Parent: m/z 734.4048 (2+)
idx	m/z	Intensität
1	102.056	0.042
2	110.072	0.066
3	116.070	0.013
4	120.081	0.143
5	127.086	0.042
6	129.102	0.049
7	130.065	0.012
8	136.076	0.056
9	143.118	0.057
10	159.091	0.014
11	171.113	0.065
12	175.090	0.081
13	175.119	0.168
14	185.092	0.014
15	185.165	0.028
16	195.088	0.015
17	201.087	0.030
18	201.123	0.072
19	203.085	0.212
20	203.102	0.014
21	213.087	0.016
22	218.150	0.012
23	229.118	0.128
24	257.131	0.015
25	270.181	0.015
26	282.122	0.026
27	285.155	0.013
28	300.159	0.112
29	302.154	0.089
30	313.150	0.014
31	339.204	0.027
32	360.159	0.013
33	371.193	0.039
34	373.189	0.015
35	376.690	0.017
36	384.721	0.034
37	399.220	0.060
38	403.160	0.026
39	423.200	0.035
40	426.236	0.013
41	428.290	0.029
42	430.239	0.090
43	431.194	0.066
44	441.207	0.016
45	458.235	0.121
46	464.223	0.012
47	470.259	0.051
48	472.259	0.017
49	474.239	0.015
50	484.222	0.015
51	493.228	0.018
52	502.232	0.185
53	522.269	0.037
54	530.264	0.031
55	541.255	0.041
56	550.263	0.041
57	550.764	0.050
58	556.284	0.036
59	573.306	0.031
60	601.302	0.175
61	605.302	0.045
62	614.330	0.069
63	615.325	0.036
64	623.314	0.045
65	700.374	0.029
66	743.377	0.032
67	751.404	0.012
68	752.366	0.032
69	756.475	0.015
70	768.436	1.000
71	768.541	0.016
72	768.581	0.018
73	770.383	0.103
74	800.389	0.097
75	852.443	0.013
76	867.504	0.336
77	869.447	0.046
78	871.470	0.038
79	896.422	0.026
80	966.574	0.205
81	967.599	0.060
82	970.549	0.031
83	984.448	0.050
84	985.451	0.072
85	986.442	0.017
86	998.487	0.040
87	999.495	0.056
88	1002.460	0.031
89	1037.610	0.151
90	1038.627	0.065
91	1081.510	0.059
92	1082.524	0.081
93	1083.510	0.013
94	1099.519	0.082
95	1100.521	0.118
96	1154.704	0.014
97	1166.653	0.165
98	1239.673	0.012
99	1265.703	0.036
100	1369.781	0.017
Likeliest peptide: AMVEAVVPQLPTGR 0.99
PTMs: none | Formula: C64H110N18O19S | Calculated mass: 1466.7915 Da | Mass error: +2.4 ppm | Share of listed intensity explained: 55% | Backbone bonds with an ion: 8 of 13 | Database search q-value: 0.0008 | Measured neutral mass: 1466.795 Da
Fragment assignments: 102.056: E immonium, 143.118: internal-AV-28, 171.113: internal-AV, 175.090: a2, 175.119: y1, 201.087: internal-EA, 201.123: internal-VE-28, 203.085: b2, 229.118: internal-VE, 270.181: internal-AVV, 302.154: b3, 339.204: internal-PQL, 360.159: internal-MVE, 384.721: y7(2+), 430.239: y4, 431.194: b4, 474.239: a5, 484.222: b5-18, 502.232: b5, 573.306: a6, 601.302: b6, 700.374: b7, 751.404: y7-17, 768.436: y7, 867.504: y8, 966.574: y9, 1037.610: y10, 1166.653: y11

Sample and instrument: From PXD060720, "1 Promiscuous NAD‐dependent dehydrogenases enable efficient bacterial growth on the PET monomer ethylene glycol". The sample was prepared from Paracoccus denitrificans SD1. Conditions of this sample: material: cells. For digestion, trypsin was used. Acquisition: HCD on Orbitrap Exploris 480.